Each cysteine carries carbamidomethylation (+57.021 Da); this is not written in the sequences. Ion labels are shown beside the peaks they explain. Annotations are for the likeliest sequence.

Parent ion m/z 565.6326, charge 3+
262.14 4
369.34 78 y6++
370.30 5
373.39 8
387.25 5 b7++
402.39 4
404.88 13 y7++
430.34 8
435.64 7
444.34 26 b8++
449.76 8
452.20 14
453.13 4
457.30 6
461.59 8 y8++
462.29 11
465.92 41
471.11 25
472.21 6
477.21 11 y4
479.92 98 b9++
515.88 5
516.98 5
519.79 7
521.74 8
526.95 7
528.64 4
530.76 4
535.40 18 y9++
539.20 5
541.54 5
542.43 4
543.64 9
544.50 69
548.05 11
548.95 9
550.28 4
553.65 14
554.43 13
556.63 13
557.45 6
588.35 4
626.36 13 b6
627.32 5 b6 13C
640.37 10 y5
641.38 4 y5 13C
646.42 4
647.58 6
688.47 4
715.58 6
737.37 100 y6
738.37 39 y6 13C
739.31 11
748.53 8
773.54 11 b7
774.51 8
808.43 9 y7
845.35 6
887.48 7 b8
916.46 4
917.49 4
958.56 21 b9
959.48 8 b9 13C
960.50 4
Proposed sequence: ERGIAVFNAPYSNTR
Probability: 99%
Runners-up: none found
PTMs: none
Elemental formula: C74H115N23O23
Theoretical neutral mass: 1693.8536 Da
Precursor mass error: +13.2 ppm
Backbone bonds with an ion: 6 of 14
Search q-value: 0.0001
Order taken from the database: E1-V6, S12-R15

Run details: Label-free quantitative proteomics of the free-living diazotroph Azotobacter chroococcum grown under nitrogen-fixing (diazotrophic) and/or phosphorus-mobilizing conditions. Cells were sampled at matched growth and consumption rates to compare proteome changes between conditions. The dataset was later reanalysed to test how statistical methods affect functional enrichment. The sample: organism: Azotobacter chroococcum; strain: NCIMB 8003; material: cells. Enzyme used for proteolysis: trypsin. Recorded with CID fragmentation (instrument: Orbitrap Fusion). Fragment masses are of low resolution, good to about 0.5 m/z.